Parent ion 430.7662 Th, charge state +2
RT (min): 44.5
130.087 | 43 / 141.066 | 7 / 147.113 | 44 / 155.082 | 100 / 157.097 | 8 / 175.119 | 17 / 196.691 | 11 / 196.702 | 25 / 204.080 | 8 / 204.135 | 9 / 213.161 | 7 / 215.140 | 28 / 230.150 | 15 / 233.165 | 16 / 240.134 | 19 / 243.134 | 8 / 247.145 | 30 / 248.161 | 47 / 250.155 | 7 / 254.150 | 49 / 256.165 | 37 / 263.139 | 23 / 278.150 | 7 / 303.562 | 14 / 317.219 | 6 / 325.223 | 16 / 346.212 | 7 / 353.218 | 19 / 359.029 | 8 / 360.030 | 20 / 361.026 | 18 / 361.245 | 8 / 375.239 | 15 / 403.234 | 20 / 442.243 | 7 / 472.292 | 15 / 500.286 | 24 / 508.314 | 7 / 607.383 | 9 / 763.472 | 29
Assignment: PGVVFITK (99%)
Modifications: none | Bond coverage: 7 of 7 | Measured neutral mass: 859.518 Da | Order not shown by the fragments: none
Explained peaks:
130.087 | 43 "y1-NH3" / 141.066 | 7 "?" / 147.113 | 44 "y1" / 155.082 | 100 "b2" / 157.097 | 8 "int. GV" / 175.119 | 17 "?" / 196.691 | 11 "?" / 196.702 | 25 "?" / 204.080 | 8 "?" / 204.135 | 9 "?" / 213.161 | 7 "?" / 215.140 | 28 "int. IT" / 230.150 | 15 "y2-H2O" / 233.165 | 16 "?" / 240.134 | 19 "?" / 243.134 | 8 "?" / 247.145 | 30 "int. VF" / 248.161 | 47 "y2" / 250.155 | 7 "?" / 254.150 | 49 "b3" / 256.165 | 37 "int. GVV" / 263.139 | 23 "?" / 278.150 | 7 "?" / 303.562 | 14 "?" / 317.219 | 6 "?" / 325.223 | 16 "a4" / 346.212 | 7 "int. VVF" / 353.218 | 19 "b4" / 359.029 | 8 "?" / 360.030 | 20 "?" / 361.026 | 18 "?" / 361.245 | 8 "y3" / 375.239 | 15 "?" / 403.234 | 20 "int. GVVF" / 442.243 | 7 "?" / 472.292 | 15 "a5" / 500.286 | 24 "b5" / 508.314 | 7 "y4" / 607.383 | 9 "y5" / 763.472 | 29 "y7"

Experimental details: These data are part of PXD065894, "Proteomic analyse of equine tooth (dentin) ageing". Origin (species): Equus caballus. Sample conditions: material: dentin. The proteins underwent trypsin digestion. Spectra from Q Exactive HF.